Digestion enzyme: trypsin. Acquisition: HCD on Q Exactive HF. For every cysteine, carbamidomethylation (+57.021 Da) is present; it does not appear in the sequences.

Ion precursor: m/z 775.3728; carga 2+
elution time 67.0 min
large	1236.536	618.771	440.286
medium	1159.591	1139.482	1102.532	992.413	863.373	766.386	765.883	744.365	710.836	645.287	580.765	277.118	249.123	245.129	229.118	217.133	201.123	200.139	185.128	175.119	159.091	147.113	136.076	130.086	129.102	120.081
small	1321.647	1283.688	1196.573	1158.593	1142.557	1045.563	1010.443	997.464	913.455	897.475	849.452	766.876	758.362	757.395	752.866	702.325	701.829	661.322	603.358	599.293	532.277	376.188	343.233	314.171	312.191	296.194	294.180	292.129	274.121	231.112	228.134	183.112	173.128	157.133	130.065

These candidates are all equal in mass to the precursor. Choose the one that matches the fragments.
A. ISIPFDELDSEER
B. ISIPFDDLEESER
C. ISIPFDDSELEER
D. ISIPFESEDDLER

D, i.e. ISIPFESEDDLER. b and y ions with a match: 6 for A, 6 for B, 6 for C and 8 for D.

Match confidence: 99%
Explained peaks: 120.08 immonium F; 173.13 a2; 175.12 y1; 183.11 b2-H2O; 201.12 b2; 296.19 b3-H2O; 532.28 y4; 618.77 y10 2+; 863.37 y7; 992.41 y8; 1139.48 y9; 1236.54 y10